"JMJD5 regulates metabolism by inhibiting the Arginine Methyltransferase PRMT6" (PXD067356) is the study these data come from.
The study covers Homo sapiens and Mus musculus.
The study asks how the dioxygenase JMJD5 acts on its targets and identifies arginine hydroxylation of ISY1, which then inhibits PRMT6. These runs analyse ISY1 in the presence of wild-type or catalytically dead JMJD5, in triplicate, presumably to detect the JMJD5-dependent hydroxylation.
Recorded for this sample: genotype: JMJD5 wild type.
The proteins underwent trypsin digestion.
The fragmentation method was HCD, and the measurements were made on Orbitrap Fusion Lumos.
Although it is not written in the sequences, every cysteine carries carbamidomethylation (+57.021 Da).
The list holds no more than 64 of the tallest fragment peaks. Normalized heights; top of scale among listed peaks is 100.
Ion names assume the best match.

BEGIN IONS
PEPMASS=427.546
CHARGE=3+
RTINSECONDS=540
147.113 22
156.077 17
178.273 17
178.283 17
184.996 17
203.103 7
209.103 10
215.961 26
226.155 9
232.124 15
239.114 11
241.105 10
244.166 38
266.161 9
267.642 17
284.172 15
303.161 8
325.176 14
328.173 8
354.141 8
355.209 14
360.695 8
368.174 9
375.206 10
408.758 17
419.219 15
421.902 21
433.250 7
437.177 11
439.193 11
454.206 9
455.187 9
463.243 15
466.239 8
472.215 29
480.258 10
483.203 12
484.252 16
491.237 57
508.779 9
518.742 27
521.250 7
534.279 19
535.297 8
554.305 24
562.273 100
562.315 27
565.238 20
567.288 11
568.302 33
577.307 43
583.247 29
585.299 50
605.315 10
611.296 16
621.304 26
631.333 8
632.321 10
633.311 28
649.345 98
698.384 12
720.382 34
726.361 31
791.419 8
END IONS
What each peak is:
y1 147.113
b2 239.114
y2-H2O 266.161
y2 284.172
b3 354.141
y3 355.209
b4-H2O 437.177
b4 455.187
y4-H2O 466.239
y4 484.252
b5-H2O 565.238
y5-H2O 567.288
b5 583.247
y5 585.299
y6 698.384
Best hit: HTDTQITEAHK
P(correct): 0.99
Explained intensity: 19%; Cleavages seen: 9 of 10; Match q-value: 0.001; Source protein: Highly divergent homeobox (HDX, Q7Z353); Precursor neutral mass: 1279.616 Da; Order not fixed by the main ion series: H1-T2
Further peaks fit a co-eluting peptide: NRGYAASCRVK (3+, m/z 427.89): b3 328.173, b4 491.237, b5 562.273, y4 562.315, b6 633.311, y5 649.345, y6 720.382, y7 791.419